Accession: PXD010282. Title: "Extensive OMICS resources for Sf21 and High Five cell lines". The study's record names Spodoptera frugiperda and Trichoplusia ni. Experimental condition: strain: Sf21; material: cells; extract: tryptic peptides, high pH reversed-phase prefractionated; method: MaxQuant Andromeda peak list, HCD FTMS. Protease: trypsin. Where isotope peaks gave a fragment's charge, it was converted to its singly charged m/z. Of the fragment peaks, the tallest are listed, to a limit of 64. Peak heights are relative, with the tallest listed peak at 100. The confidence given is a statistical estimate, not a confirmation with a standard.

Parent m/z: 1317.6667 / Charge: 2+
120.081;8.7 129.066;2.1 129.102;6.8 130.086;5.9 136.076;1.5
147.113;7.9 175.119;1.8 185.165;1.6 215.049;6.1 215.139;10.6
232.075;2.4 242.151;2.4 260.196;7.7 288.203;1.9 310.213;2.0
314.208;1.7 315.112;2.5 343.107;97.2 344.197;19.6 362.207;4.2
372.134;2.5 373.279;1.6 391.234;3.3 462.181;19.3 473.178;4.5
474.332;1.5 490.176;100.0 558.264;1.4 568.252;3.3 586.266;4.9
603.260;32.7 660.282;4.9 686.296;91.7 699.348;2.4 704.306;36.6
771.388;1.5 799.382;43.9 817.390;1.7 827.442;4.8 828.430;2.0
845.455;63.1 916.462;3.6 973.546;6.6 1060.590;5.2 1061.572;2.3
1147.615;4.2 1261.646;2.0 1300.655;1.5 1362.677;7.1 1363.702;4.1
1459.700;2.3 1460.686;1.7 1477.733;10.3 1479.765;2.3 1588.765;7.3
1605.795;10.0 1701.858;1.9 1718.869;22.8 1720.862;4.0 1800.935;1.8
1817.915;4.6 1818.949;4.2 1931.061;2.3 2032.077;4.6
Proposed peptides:
* C[Pyro-carbamidomethyl]AQFLTLVLQDTNSSKPC[Carbamidomethyl]NTLLK, probability 0.75
* another sequence or form, probability 0.25
Measured neutral mass: 2633.319 Da
Labelled peaks: y1 at 147.113; y2 at 260.196; y3 at 373.279; y4 at 474.332; y7 at 845.455; y8 at 973.546; y9 at 1060.590; y10 at 1147.615; y11 at 1261.646; y13 at 1477.733; y14 at 1605.795; y15 at 1718.869; y18 at 2032.077; b2 at 215.049; b3 at 343.107; b4 at 490.176; b5 at 603.260; b6 at 704.306; b7 at 817.390; b8 at 916.462; y1-H2O at 129.102; y1-NH3 at 130.086; y7-H2O at 827.442; y7-NH3 at 828.430; y13-NH3 at 1460.686; y14-NH3 at 1588.765; y15-NH3 at 1701.858; y16-NH3 at 1800.935; b6-H2O at 686.296; b7-H2O at 799.382; a3 at 315.112; a4 at 462.181; LT internal at 215.139; LQ internal at 242.151; TLV internal at 314.208; FLT-H2O internal at 344.197; FLT internal at 362.207; PC[Carbamidomethyl]N internal at 372.134; PC[Carbamidomethyl]NT internal at 473.178; PC[Carbamidomethyl]NTL internal at 586.266; PC[Carbamidomethyl]NTLL internal at 699.348; F immonium at 120.081